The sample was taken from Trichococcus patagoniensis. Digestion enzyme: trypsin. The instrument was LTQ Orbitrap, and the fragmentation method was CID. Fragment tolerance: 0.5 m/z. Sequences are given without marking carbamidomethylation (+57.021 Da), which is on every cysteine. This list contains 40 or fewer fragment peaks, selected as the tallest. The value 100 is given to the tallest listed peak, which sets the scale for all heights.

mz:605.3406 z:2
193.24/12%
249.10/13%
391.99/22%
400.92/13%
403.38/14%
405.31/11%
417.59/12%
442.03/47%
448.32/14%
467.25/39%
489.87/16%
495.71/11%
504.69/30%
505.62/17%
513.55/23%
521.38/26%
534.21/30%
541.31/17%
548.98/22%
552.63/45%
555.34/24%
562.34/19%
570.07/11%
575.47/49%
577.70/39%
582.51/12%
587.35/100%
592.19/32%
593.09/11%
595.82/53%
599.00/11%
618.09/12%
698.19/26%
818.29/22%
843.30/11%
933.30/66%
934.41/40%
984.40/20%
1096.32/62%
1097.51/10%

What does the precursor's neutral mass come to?
The calculation (m/z − 1.00728) × 2 returns 1208.667 Da.

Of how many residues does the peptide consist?
The peptide has 10 residues.

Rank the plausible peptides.
IYDLLTSKEK [0.99]

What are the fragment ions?
249.10  a2
391.99  b3
467.25  y8(2+)
548.98  y9(2+)
592.19  y5
593.09  y5+i
618.09  b5
818.29  y7
933.30  y8
1096.32  y9
1097.51  y9+i

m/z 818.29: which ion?
The m/z 818.29 peak is y7, meaning the last 7 residues (LLTSKEK), charge 1+.

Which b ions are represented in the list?
b3 and b5.

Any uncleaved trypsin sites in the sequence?
Yes, 1; the enzyme did not cut after K8.